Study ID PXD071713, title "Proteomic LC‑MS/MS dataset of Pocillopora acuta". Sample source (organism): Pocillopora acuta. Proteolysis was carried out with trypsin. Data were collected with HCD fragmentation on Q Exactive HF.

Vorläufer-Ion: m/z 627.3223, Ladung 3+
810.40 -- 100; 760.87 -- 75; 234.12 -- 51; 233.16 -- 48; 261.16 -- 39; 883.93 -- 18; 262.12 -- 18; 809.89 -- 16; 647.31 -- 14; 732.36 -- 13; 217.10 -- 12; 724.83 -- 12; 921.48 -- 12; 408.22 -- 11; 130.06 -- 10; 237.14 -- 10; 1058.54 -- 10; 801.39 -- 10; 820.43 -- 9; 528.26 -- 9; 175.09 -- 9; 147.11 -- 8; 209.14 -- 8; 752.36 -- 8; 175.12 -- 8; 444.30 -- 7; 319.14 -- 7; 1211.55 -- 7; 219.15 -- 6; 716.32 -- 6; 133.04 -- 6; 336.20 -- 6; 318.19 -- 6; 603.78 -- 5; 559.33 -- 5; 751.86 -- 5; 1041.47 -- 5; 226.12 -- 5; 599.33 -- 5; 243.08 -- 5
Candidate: IFVGGLSSNTTEDDLRR
Est. probability: 0.99
Calculated mass: 1878.9436 Da; Precursor mass error: +0.8 ppm; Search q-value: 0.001; Measured neutral mass: 1878.945 Da; Order not fixed by the main ion series: G5-L6, S8-D13, L15-R16
Labelled peaks:
- 175.12: y1
- 444.30: y3
- 559.33: y4
- 603.78: y10++
- 647.31: y11++
- 732.36: y13++
- 760.87: y14++
- 810.40: y15++
- 883.93: y16++
- 261.16: b2
- 751.86: y14-H2O++
- 752.36: y14-NH3++
- 801.39: y15-H2O++
- 233.16: a2
Probably mixed in: NFGLC[+57.0215]TEHTGNLQFNK (3+, m/z 627.30): y1 147.11, b2 262.12, b3 319.14, y3 408.22, y7 820.43, y8 921.48, y9 1058.54